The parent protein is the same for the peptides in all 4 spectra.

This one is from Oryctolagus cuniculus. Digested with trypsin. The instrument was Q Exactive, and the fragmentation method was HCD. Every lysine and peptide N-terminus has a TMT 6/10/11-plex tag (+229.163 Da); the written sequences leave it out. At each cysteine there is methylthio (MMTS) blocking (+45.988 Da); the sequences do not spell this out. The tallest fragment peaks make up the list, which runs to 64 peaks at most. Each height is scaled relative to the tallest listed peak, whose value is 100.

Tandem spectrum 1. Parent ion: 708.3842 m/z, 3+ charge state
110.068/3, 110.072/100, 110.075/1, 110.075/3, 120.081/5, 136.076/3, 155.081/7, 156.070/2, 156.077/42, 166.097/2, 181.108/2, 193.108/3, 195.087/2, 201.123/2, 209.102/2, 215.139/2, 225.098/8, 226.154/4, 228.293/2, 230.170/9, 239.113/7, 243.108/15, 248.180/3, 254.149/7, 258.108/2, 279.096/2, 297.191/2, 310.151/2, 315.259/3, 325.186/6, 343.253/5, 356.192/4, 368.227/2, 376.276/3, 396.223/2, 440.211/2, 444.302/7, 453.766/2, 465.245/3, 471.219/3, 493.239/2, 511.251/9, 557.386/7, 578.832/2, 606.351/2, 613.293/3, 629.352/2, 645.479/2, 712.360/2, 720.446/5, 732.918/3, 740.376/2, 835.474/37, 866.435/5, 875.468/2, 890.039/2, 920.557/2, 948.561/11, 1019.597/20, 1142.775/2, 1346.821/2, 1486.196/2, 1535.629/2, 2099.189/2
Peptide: LTLYDIAHTPGVAADLSH
P(correct): 99%
Identified fragments: 156.077 = y1, 243.108 = y2, 356.192 = y3, 471.219 = y4, 613.293 = y6, 712.360 = y7, 866.435 = y9, 343.253 = b1, 444.302 = b2, 557.386 = b3, 720.446 = b4, 835.474 = b5, 948.561 = b6, 1019.597 = b7, 578.832 = b8++, 629.352 = b9++, 225.098 = y2-H2O, 875.468 = b15-H2O++, 315.259 = a1, 155.081 = int. PG, 181.108 = int. AH-CO, 201.123 = int. LS, 209.102 = int. AH, 215.139 = int. TL, 239.113 = int. HT, 254.149 = int. PGV, 258.108 = int. AAD, 279.096 = int. YD, 310.151 = int. AHT, 325.186 = int. PGVA, 396.223 = int. PGVAA, 511.251 = int. PGVAAD, 110.072 = immonium H, 136.076 = immonium Y, 230.170 = cleaved tag

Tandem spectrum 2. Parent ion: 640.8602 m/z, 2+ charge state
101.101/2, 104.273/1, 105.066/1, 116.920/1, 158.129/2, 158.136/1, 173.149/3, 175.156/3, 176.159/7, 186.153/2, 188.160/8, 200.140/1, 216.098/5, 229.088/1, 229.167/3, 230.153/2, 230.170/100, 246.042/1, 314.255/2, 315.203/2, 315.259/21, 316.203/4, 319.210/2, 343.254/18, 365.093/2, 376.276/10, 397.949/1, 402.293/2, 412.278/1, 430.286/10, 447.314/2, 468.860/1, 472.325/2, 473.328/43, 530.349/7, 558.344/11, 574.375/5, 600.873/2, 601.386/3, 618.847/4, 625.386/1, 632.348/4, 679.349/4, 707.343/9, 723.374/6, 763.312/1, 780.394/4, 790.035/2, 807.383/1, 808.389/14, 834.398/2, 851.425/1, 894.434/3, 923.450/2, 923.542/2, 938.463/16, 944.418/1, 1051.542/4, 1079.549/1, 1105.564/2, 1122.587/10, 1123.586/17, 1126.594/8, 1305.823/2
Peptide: ISQCTPK
P(correct): 99%
Identified fragments: 376.276 = y1, 473.328 = y2, 574.375 = y3, 723.374 = y4, 851.425 = y5, 938.463 = y6, 343.254 = b1, 430.286 = b2, 558.344 = b3, 707.343 = b4, 808.389 = b5, 834.398 = y5-NH3, 412.278 = b2-H2O, 315.259 = a1, 402.293 = a2, 530.349 = a3, 679.349 = a4, 780.394 = a5, 632.348 = parent-NH3++, 216.098 = int. SQ, 365.093 = int. SQC, 230.170 = cleaved tag

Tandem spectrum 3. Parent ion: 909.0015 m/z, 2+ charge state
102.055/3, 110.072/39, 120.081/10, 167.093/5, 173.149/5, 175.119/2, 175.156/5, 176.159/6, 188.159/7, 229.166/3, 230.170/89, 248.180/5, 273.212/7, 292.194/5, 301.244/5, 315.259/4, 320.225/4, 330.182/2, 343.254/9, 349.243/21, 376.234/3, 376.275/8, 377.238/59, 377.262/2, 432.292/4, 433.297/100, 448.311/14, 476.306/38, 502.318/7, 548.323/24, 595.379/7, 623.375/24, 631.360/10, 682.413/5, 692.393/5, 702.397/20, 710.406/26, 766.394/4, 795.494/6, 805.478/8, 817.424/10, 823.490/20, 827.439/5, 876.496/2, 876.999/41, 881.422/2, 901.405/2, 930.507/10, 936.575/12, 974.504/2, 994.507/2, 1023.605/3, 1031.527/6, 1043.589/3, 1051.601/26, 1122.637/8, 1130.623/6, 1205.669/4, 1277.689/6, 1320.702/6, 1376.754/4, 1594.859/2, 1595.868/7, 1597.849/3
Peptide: FVFSLLDAM(ox)N(deam)GK
P(correct): 99%
Identified fragments: 376.275 = y1, 433.297 = y2, 548.323 = y3, 766.394 = y5, 881.422 = y6, 994.507 = y7, 377.238 = b1, 476.306 = b2, 623.375 = b3, 710.406 = b4, 823.490 = b5, 936.575 = b6, 1051.601 = b7, 1122.637 = b8, 631.360 = y4-CH4SO, 702.397 = y5-CH4SO, 817.424 = y6-CH4SO, 930.507 = y7-CH4SO, 1043.589 = y8-CH4SO, 1130.623 = y9-CH4SO, 1277.689 = y10-CH4SO, 1376.754 = y11-CH4SO, 692.393 = b4-H2O, 805.478 = b5-H2O, 1205.669 = b9-CH4SO, 1320.702 = b10-CH4SO, 349.243 = a1, 448.311 = a2, 595.379 = a3, 682.413 = a4, 795.494 = a5, 1023.605 = a7, 876.999 = parent-CH4SO++, 120.081 = immonium F, 230.170 = cleaved tag

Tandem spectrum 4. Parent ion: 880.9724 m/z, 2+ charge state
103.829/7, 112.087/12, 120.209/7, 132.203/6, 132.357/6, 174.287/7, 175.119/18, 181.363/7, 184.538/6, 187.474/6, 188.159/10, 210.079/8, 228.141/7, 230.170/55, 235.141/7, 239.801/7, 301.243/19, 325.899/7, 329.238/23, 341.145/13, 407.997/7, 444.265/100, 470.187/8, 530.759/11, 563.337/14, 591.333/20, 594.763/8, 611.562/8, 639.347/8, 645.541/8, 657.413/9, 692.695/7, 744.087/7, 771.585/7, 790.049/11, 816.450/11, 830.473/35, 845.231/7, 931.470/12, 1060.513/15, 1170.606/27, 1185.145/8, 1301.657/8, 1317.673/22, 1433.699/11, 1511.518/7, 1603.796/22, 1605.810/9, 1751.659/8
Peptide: VDFPQDQ(deam)LAALTGR
P(correct): 99%
Identified fragments: 175.119 = y1, 830.473 = y8, 1170.606 = y11, 1317.673 = y12, 329.238 = b1, 444.265 = b2, 591.333 = b3, 816.450 = b5, 931.470 = b6, 1060.513 = b7, 301.243 = a1, 563.337 = a3, 341.145 = int. PQD, 470.187 = int. PQDQ(deam), 112.087 = immonium R-NH3, 230.170 = cleaved tag

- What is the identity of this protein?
  Malate dehydrogenase, mitochondrial (MDH2, A0A5F9CN88).

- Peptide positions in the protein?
  LTLYDIAHTPGVAADLSH (95-112), ISQCTPK (251-257), VDFPQDQLAALTGR (258-271), FVFSLLDAMNGK (300-311).

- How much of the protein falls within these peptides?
  Covered residues: 51/518 (10%).